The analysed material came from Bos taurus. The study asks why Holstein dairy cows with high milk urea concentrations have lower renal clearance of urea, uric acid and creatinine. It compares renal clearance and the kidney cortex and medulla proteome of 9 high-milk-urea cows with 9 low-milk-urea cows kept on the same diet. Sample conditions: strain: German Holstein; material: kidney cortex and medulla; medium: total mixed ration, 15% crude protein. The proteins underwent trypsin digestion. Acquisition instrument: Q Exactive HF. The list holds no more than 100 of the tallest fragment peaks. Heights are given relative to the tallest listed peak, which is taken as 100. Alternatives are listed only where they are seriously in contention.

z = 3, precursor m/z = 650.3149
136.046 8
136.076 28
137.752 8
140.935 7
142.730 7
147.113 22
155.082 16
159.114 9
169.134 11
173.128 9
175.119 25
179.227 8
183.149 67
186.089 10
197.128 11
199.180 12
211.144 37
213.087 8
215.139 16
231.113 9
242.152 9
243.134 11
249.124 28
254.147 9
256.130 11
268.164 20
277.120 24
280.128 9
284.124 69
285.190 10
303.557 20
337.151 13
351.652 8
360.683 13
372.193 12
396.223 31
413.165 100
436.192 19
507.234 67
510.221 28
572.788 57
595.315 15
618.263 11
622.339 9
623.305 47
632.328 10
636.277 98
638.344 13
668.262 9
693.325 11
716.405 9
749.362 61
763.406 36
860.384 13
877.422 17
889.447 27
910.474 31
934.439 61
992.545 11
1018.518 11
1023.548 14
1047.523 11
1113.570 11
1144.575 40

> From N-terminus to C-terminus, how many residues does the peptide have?
It has 18 residues.

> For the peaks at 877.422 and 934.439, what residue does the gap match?
Between the peaks lies a gap of 57.017, matching glycine (G), for which the residue mass is 57.021.

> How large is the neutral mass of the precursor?
With 1.00728 as the proton mass, (m/z − 1.00728) × 3 = 1947.923 Da.

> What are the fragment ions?
  175.119 y1 +R
  436.192 y3 +SC[+71.0371]
  507.234 y4 +A
  636.277 y5 +E
  749.362 y6 +L
  877.422 y7 +Q
  934.439 y8 +G
  1047.523 y9 +L
  1144.575 y10 +P
  572.788 y10 2+
  280.128 b3 +[-17.0265]-QAP
  337.151 b4 +G
  618.263 y5-H2O
  860.384 y7-NH3
  155.082 a2
  268.164 PLG internal
  284.124 PGE internal
  396.223 PLGQ internal
  413.165 PGEE internal
  510.221 PGEEP internal
  623.305 PGEEPI internal

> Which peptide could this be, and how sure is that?
[-17.0265]-QAPGEEPIPLGQLEASC[+71.0371]R (probable)

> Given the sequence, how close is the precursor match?
The deviation from the calculated m/z of 650.3193 is -6.7 ppm.

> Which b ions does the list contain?
b3 and b4.

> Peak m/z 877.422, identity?
At m/z 877.422: y7, corresponding to the last 7 residues (QLEASCR), charge 1+.

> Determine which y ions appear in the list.
y1, y3, y4, y5, y6, y7, y8, y9 and y10.